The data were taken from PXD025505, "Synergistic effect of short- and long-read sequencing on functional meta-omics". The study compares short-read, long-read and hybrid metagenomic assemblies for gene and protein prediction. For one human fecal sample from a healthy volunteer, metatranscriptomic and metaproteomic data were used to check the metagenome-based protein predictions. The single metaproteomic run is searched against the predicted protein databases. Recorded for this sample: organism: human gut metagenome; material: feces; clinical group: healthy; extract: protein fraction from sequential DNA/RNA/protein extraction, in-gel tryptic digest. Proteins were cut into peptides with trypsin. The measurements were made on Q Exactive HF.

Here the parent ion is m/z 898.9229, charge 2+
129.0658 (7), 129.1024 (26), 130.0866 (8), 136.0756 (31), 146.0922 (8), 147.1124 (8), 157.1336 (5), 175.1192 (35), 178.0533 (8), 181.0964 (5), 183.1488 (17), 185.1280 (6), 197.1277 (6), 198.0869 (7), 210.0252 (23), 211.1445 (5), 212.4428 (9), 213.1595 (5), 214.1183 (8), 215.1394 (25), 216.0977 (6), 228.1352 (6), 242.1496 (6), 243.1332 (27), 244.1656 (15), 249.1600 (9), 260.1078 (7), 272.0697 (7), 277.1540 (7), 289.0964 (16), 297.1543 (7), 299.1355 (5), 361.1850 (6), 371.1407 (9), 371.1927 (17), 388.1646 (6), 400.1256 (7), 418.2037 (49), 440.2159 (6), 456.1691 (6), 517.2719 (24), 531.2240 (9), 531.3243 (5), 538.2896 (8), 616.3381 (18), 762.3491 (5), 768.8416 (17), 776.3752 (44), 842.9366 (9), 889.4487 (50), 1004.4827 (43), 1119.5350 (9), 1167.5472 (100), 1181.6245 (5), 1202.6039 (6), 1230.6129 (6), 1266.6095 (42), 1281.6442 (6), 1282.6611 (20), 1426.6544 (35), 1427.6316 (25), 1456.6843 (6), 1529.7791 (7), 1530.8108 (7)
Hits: {"LEQC(cam)VYDLC(cam)VVGGER": "firm"}
Calculated mass: 1795.8233 Da; Error: +4.4 ppm; Cleavages seen: 12 of 14; Termini: one end was not made by the enzyme
Ions assigned:
129.0658 7 unknown
129.1024 26 unknown
130.0866 8 unknown
136.0756 31 immonium Y
146.0922 8 unknown
147.1124 8 unknown
157.1336 5 unknown
175.1192 35 y1
178.0533 8 unknown
181.0964 5 unknown
183.1488 17 unknown
185.1280 6 unknown
197.1277 6 unknown
198.0869 7 unknown
210.0252 23 unknown
211.1445 5 unknown
212.4428 9 unknown
213.1595 5 unknown
214.1183 8 internal VGG
215.1394 25 a2
216.0977 6 unknown
228.1352 6 unknown
242.1496 6 unknown
243.1332 27 b2
244.1656 15 unknown
249.1600 9 unknown
260.1078 7 internal C(cam)V
272.0697 7 unknown
277.1540 7 unknown
289.0964 16 internal QC(cam)
297.1543 7 unknown
299.1355 5 unknown
361.1850 6 y3
371.1407 9 unknown
371.1927 17 b3
388.1646 6 internal QC(cam)V
400.1256 7 unknown
418.2037 49 y4
440.2159 6 unknown
456.1691 6 unknown
517.2719 24 y5
531.2240 9 b4
531.3243 5 unknown
538.2896 8 unknown
616.3381 18 y6
762.3491 5 unknown
768.8416 17 y13-H2O 2+
776.3752 44 y7
842.9366 9 unknown
889.4487 50 y8
1004.4827 43 y9
1119.5350 9 unknown
1167.5472 100 y10
1181.6245 5 unknown
1202.6039 6 unknown
1230.6129 6 unknown
1266.6095 42 y11
1281.6442 6 unknown
1282.6611 20 unknown
1426.6544 35 y12
1427.6316 25 unknown
1456.6843 6 unknown
1529.7791 7 unknown
1530.8108 7 unknown